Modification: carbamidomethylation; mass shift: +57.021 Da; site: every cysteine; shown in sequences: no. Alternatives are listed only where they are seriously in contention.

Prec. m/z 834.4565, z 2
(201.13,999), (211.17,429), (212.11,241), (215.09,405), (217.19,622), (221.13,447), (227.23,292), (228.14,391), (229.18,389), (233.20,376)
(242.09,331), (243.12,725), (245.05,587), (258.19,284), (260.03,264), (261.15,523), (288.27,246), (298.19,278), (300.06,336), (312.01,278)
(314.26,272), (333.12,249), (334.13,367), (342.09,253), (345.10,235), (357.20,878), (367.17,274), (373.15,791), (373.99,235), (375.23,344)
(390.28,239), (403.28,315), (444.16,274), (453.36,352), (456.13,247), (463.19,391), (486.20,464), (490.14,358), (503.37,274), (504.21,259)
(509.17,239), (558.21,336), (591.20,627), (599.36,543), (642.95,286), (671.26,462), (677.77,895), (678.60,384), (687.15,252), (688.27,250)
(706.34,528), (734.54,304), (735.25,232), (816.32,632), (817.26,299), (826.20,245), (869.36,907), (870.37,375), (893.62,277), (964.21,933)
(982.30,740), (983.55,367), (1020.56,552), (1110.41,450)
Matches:
- SLLPFQIYDTLTTR, almost certain
Modifications: none; Molecular formula: C77H122N18O23; Calculated monoisotopic mass: 1666.8930 Da; Error: +3.3 ppm; Backbone bonds with an ion: 8 of 13; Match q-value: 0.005; Protein's organism: Bacillus subtilis; Stretches of unproven order: S1-L2, P4-F5, L11-R14
Fragment assignments: b2 (201.13), y2-H2O (258.19), b3 (314.26), y4 (490.14), b5 (558.21), y5 (591.20), y11++ (677.77), y6 (706.34), y12++ (734.54), y7 (869.36), y7 isotope (870.37), y8 (982.30), y9 (1110.41)

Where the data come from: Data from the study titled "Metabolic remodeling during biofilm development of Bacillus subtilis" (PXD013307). organism=Bacillus subtilis subsp. subtilis NCIB 3610 = ATCC 6051 = DSM 10. Time-resolved study of metabolic remodeling during pellicle biofilm development in Bacillus subtilis, combining metabolomics, transcriptomics and proteomics. Biofilm cells were sampled at time points from 8 to 32 hours of growth; these runs are proteomic analyses of late biofilm time points. Recorded for this sample: strain: NCIB 3610; material: pellicle biofilm cells; time: 32 h. Digestion: trypsin. Fragmentation | HCD. Fragment masses are of low resolution, good to about 0.5 m/z.